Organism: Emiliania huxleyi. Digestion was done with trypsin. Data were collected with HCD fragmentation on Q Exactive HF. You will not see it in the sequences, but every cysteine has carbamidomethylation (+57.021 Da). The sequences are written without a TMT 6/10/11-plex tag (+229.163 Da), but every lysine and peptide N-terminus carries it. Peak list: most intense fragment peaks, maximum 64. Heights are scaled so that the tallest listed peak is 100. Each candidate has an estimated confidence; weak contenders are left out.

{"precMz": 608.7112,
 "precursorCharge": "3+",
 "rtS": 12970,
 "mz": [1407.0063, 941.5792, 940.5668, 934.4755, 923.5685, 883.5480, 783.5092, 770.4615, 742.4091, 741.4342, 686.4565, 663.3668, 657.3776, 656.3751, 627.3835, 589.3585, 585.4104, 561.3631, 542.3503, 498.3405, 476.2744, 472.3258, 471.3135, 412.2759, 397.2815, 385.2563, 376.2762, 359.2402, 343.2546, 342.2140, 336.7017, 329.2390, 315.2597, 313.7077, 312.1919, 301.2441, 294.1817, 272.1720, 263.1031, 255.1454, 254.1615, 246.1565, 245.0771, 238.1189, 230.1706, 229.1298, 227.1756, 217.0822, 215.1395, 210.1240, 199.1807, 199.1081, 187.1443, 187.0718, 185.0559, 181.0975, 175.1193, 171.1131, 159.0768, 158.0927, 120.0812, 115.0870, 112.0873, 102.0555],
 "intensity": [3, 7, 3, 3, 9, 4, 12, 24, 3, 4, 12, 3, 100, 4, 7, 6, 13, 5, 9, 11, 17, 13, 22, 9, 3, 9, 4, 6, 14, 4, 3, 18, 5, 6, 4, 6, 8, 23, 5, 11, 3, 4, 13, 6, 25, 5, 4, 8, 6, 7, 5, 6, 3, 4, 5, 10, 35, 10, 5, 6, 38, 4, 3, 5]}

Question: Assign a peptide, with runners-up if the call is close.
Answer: LQADILGTPTLIIAR
Probability correct: 99%
Close rivals: n/a

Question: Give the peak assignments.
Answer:
mz,ion
175.1193,y1
246.1565,y2
359.2402,y3
472.3258,y4
585.4104,y5
686.4565,y6
783.5092,y7
941.5792,y9
741.4342,y14++
343.2546,b1
471.3135,b2
542.3503,b3
657.3776,b4
770.4615,b5
883.5480,b6
940.5668,b7
158.0927,y1-NH3
229.1298,y2-NH3
342.2140,y3-NH3
923.5685,y9-H2O
315.2597,a1
159.0768,internal GT
171.1131,internal LG
181.0975,internal TP-H2O
187.0718,internal AD
187.1443,internal TL-CO
199.1081,internal TP
199.1807,internal IL-CO
215.1395,internal TL
227.1756,internal IL
294.1817,internal PTL-H2O
312.1919,internal PTL
112.0873,imm. R-NH3
230.1706,cleaved tag
Looks chimeric with: VM[+15.9949]ITDEFDELLPR (3+), giving y2 272.1720, y3 385.2563, b2 476.2744, y4 498.3405, b3 589.3585, y5 627.3835, y6 742.4091, b6 934.4755